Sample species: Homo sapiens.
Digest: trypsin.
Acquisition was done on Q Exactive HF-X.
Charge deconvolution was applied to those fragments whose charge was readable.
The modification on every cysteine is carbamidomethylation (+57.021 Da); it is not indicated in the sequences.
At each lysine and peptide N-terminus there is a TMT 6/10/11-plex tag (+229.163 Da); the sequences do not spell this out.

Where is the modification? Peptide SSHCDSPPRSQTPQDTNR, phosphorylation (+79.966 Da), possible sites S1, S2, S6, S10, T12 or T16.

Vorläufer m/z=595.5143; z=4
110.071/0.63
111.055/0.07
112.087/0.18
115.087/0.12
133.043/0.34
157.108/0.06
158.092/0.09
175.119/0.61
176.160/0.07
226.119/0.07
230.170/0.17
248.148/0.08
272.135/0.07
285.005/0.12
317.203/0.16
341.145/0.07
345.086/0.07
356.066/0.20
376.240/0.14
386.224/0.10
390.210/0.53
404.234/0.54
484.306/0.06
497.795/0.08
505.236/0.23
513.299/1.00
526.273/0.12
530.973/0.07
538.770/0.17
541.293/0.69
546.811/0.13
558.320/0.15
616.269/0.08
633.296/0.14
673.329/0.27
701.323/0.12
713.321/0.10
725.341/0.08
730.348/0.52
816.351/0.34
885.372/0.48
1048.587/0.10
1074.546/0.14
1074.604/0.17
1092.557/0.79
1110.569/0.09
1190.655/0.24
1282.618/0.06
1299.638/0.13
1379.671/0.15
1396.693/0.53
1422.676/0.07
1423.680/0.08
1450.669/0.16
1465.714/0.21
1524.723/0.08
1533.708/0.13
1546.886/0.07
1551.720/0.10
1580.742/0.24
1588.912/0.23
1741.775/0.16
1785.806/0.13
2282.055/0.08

site: S6 | peptide: SSHCDS[+79.9663]PPRSQTPQDTNR. Putting the modification on S6 matches b2 at 404.234, b3 at 541.293 and b4 at 701.323; putting it on S2 does not. For y11 at 1299.638 and y12 at 1396.693, S6 gives a match and placement on S10 gives none. Ion evidence (b1 at 317.203, b2 at 404.234 and b3 at 541.293) fits S6, not S1.

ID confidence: 99%
Fragment matches: a3 at 513.299; b3 at 541.293; immonium H at 110.071; y1 at 175.119; b2 at 404.234; y12 at 1396.693; y3 at 390.210; y6 at 730.348; b6-H3PO4 at 885.372; immonium C(cam) at 133.043; b5 at 816.351; a4 at 673.329; y14-H3PO4 at 1580.742; y4 at 505.236; y13-H3PO4 at 1465.714; immonium R-NH3 at 112.087; tag ion at 230.170; b11-H3PO4 at 1450.669; b1 at 317.203; y12-NH3 at 1379.671; y5 at 633.296; a2 at 376.240; y11 at 1299.638; b4 at 701.323; b12-H3PO4 at 1551.720; y6-NH3 at 713.321; b2-H2O at 386.224; y1-NH3 at 158.092; y5-NH3 at 616.269; int. PQ at 226.119; int. PQD at 341.145; y2-NH3 at 272.135; y11-NH3 at 1282.618; y1-H2O at 157.108